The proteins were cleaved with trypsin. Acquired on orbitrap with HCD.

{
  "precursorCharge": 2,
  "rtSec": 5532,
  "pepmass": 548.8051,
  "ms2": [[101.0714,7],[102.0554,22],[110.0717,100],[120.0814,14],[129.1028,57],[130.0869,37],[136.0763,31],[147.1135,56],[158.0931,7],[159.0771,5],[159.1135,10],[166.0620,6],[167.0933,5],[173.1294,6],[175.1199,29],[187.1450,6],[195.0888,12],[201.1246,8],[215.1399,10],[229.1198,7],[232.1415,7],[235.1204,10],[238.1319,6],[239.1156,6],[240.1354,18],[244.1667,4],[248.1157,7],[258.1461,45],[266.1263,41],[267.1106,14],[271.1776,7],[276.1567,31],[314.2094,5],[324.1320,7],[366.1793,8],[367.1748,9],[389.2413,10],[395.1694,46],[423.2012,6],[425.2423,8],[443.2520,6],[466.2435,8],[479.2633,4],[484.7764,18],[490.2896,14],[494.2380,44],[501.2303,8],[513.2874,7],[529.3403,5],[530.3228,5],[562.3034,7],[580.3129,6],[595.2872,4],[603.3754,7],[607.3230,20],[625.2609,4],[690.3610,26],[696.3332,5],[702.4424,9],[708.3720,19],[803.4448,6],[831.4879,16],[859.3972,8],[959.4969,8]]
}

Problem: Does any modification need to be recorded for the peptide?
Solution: None to report.

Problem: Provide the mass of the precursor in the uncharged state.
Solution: The calculation (m/z − 1.00728) × 2 returns 1095.596 Da.

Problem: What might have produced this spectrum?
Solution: AGHEVITIEK (confidence 99%)

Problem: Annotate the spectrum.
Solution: 101.07 (a2+); 102.06 (E immonium); 110.07 (H immonium); 129.10 (y1-H2O+); 130.09 (y1-NH3+); 147.11 (y1+); 167.09 (internal-GH-CO); 187.15 (internal-IT-CO); 195.09 (internal-GH); 201.12 (internal-EV-CO); 215.14 (internal-IT); 229.12 (internal-EV); 238.13 (a3+); 239.12 (internal-HE-CO); 248.12 (b3-H2O+); 258.15 (y2-H2O+); 266.13 (b3+); 267.11 (internal-HE); 276.16 (y2+); 314.21 (internal-VIT); 324.13 (internal-GHE); 366.18 (internal-HEV); 367.17 (a4+); 389.24 (y3+); 395.17 (b4+); 423.20 (internal-GHEV); 443.25 (internal-EVIT); 466.24 (a5+); 479.26 (internal-HEVI); 484.78 (y8++); 490.29 (y4+); 494.24 (b5+); 513.29 (y9++); 603.38 (y5+); 607.32 (b6+); 690.36 (b7-H2O+); 702.44 (y6+); 708.37 (b7+); 803.44 (b8-H2O+); 831.49 (y7+)